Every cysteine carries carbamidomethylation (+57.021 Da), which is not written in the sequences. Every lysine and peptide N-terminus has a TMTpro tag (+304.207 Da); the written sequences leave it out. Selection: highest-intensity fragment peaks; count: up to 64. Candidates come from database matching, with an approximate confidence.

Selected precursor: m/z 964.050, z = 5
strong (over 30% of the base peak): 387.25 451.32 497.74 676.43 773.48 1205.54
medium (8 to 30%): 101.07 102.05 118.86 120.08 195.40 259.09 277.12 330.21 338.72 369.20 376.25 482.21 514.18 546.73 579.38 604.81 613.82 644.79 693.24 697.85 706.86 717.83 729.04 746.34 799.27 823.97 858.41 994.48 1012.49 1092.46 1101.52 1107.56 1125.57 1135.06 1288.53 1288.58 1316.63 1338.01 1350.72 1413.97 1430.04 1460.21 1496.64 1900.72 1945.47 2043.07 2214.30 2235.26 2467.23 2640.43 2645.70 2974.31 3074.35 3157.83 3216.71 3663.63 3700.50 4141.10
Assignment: AYS[+79.9663]QEEITQGFEETGDTLYAPY[+79.9663]STHFQLQNQPPQK at M+2
Confidence: very low, 25%
Alternatives: AYS[+79.9663]QEEITQGFEETGDTLY[+79.9663]APYSTHFQLQNQPPQK at M+2 (very low, 20%)
Neutral mass: 4815.214 Da (M+2 peak)
Fragment annotation, taking the likeliest candidate: y1 = 451.32, y2 = 579.38, y3 = 676.43, y3++ = 338.72, y4 = 773.48, y4++ = 387.25, b1 = 376.25, b6 = 1092.46, b7 = 1205.54, y3-NH3++ = 330.21, b6-H3PO4 = 994.48, b7-H3PO4 = 1107.56, b8-H2O = 1288.58, int. EE = 259.09, int. FE = 277.12, imm Q = 101.07, imm E = 102.05, imm F = 120.08

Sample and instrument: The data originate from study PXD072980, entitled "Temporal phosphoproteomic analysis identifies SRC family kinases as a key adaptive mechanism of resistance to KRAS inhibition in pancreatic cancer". Sample from Homo sapiens. Sample conditions: strain: Panc 04.03; material: pancreatic cancer cells. Digest: trypsin. Instrument and fragmentation method: Orbitrap Exploris 480, HCD.